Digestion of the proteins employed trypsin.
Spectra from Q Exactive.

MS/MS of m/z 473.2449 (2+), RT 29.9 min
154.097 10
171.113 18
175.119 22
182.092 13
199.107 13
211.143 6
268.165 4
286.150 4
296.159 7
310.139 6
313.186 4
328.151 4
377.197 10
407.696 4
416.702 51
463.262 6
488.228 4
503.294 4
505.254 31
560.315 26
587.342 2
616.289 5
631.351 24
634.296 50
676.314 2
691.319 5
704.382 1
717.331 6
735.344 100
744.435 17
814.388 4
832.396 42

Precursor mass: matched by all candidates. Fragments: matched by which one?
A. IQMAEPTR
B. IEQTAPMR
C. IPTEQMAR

The peptide is IPTEQMAR (C). b and y ions matched to peaks: 3 for A, 3 for B and 8 for C.

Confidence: confident, 99%
Annotated peaks:
735.344	y6
416.702	y7++
634.296	y5
832.396	y7
505.254	y4
175.119	y1
171.113	internal PT-CO
199.107	internal PT
377.197	y3
717.331	y6-H2O
310.139	internal PTE-H2O
211.143	b2
616.289	y5-H2O
814.388	y7-H2O
407.696	y7-H2O++
328.151	internal PTE
488.228	y4-NH3
Another precursor seems to contribute: QALAGSIQR, charge 2, m/z 472.27; its peaks: b3 313.186, y4 503.294, y5 560.315, y6 631.351, y7 744.435